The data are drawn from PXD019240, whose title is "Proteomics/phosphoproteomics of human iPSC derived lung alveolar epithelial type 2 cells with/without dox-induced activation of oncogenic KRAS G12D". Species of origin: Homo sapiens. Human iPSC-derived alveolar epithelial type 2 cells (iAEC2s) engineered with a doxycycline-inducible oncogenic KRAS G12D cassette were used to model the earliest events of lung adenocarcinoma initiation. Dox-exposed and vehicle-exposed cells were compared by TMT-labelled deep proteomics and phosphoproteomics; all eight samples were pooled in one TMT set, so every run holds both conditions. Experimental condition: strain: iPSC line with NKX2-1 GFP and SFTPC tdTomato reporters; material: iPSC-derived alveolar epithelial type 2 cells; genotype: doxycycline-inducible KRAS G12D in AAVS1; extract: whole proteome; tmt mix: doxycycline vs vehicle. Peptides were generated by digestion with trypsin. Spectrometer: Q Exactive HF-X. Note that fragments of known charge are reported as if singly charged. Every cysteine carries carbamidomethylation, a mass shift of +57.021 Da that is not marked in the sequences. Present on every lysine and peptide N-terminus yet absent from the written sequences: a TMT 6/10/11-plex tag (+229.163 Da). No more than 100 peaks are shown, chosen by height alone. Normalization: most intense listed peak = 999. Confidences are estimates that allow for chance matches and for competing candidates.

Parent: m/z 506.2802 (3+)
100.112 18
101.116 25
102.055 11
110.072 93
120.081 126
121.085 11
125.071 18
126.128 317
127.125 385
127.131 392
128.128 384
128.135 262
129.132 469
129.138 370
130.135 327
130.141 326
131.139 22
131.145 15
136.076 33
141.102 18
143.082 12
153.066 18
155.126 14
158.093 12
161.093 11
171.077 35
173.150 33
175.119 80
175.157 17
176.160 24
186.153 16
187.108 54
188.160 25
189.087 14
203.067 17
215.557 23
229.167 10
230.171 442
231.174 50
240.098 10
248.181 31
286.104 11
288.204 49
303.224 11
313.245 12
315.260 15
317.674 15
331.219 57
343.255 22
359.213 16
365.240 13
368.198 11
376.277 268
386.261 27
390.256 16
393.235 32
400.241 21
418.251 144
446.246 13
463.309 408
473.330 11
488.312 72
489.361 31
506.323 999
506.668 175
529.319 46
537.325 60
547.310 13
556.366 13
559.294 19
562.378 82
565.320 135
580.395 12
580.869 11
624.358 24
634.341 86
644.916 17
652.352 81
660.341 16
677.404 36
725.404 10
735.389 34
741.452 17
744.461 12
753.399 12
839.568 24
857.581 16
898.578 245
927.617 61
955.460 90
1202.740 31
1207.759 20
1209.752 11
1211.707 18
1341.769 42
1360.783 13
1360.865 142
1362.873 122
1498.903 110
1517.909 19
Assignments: 129.13 = tag reporter; 230.17 = whole tag; 463.31 = y2; 127.13 = tag reporter; 127.13 = tag reporter; 128.13 = tag reporter; 129.14 = tag reporter; 130.14 = tag reporter; 130.14 = tag reporter; 126.13 = tag reporter; 376.28 = y1; 128.14 = tag reporter; 418.25 = b2; 565.32 = b3; 120.08 = Imm-F; 955.46 = b7; 634.34 = b4-H2O; 562.38 = y3; 652.35 = b4; 537.33 = a3; 331.22 = b1; 231.17 = whole tag M+1; 677.40 = y4; 735.39 = b5-H2O; 624.36 = a4; 131.14 = tag reporter; 400.24 = b2-H2O; 390.26 = a2; 131.15 = tag reporter; 547.31 = b3-H2O; 753.40 = b5; 303.22 = a1; 121.09 = Imm-F M+1; 725.40 = a5
Interpretation: TSFSTSDVSK, confident, 99%
Chemical formula: C60[13C]8H111N13[15N]2O23; Mass error: +0.1 ppm; Intensity explained: 63%; Organism: Homo sapiens; Stretches of unproven order: none